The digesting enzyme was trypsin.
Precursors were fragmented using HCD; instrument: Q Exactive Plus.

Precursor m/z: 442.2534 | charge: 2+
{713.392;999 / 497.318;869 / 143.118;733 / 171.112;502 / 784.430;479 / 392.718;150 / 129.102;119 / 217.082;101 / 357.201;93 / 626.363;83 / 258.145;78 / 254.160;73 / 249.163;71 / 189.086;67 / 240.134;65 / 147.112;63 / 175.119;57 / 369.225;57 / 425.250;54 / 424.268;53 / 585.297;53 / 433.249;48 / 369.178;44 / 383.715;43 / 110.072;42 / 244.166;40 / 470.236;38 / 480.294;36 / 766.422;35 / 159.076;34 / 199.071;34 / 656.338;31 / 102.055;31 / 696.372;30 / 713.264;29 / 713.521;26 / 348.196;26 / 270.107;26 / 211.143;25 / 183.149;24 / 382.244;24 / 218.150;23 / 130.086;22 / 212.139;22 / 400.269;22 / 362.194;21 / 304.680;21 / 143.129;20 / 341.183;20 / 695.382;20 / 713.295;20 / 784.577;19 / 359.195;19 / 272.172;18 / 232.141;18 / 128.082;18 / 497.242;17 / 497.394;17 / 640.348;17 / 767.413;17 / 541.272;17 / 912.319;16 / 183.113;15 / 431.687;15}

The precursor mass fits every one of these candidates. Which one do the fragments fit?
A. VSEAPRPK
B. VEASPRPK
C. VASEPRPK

C
Matched b and y ions: 8 for A, 8 for B and 13 for C.

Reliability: 99%
Peaks accounted for:
| m/z | ion |
|---|---|
| 147.112 | y1 |
| 244.166 | y2 |
| 400.269 | y3 |
| 497.318 | y4 |
| 249.163 | y4++ |
| 626.363 | y5 |
| 713.392 | y6 |
| 357.201 | y6++ |
| 784.430 | y7 |
| 392.718 | y7++ |
| 171.112 | b2 |
| 258.145 | b3 |
| 640.348 | b6 |
| 129.102 | y1-H2O |
| 130.086 | y1-NH3 |
| 480.294 | y4-NH3 |
| 304.680 | y5-H2O++ |
| 695.382 | y6-H2O |
| 696.372 | y6-NH3 |
| 348.196 | y6-H2O++ |
| 766.422 | y7-H2O |
| 383.715 | y7-H2O++ |
| 240.134 | b3-H2O |
| 369.178 | b4-H2O |
| 143.118 | a2 |
| 433.249 | p-H2O++ |
| 159.076 | internal-AS |
| 189.086 | internal-SE-CO |
| 199.071 | internal-SE-H2O |
| 217.082 | internal-SE |
| 254.160 | internal-PR |
| 470.236 | internal-SEPR |
| 102.055 | Imm-E |